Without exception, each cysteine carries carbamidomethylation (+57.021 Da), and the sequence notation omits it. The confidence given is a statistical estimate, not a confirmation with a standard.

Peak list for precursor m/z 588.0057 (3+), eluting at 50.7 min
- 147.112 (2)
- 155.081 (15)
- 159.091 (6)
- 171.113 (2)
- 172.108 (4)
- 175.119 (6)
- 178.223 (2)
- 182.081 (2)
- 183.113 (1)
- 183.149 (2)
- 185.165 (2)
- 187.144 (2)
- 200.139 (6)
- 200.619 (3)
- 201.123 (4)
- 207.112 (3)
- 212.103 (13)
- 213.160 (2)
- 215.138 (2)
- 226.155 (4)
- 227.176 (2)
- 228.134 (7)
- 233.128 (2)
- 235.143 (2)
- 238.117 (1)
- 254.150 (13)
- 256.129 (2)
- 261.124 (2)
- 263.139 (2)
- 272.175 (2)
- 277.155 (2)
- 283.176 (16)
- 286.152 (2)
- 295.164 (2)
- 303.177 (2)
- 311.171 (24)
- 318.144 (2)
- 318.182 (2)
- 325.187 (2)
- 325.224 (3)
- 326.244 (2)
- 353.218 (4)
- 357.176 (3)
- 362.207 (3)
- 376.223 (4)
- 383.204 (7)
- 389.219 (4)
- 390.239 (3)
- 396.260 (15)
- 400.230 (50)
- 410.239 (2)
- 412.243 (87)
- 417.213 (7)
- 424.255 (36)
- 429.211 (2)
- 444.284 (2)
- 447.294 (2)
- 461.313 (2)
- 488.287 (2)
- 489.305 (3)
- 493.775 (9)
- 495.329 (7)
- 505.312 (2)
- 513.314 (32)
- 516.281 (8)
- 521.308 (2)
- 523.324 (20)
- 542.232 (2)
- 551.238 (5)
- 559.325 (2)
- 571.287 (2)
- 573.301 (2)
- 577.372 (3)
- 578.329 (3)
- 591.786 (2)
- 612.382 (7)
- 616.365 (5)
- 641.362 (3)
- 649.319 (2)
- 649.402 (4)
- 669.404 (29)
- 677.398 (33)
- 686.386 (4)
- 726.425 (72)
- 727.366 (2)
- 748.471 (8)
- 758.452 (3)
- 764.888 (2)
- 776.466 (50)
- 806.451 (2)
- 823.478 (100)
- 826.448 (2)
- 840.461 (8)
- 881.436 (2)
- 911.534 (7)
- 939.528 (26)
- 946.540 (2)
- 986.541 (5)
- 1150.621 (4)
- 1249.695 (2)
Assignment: VPGVGLPGVYPGGVLPGAR
Probability correct: 99%
Molecular formula: C82H132N22O21 | Calculated mass: 1760.9937 Da | Cleavages seen: 14 of 18 | Protein match: Elastin (ELN, P15502) | Protein positions: 141-159 | Taxon: Homo sapiens | Residues the ladder does not order: V1-G3, P7-G8, G17-A18
Matched peaks:
155.081  PG internal
171.113  GL internal
175.119  y1
185.165  VL-CO internal
200.619  y4++
212.103  PGG internal
213.160  VL internal
226.155  a3
233.128  YP-CO internal
235.143  VY-CO internal
254.150  b3
261.124  YP internal
263.139  VY internal
286.152  y3-NH3
303.177  y3
311.171  PGVG internal
318.144  YPG internal
325.187  GLPG internal
325.224  a4
353.218  b4
383.204  y4-NH3
400.230  y4
410.239  b5
412.243  y9++
417.213  PGVY internal
424.255  PGVGL internal
493.775  y10++
495.329  a6
505.312  b6-H2O
513.314  y5
521.308  PGVGLP internal
523.324  b6
571.287  PGVYPG internal
612.382  y6
649.402  a8
669.404  y7
677.398  b8
726.425  y8
748.471  a9
758.452  b9-H2O
776.466  b9
806.451  y9-NH3
823.478  y9
911.534  a10
939.528  b10
986.541  y10
1150.621  b13
1249.695  b14

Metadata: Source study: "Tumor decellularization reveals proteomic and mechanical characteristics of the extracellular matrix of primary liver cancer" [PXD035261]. Source species: Homo sapiens. The protease here was trypsin. Fragmentation was carried out by HCD, with Orbitrap Fusion Lumos as the instrument.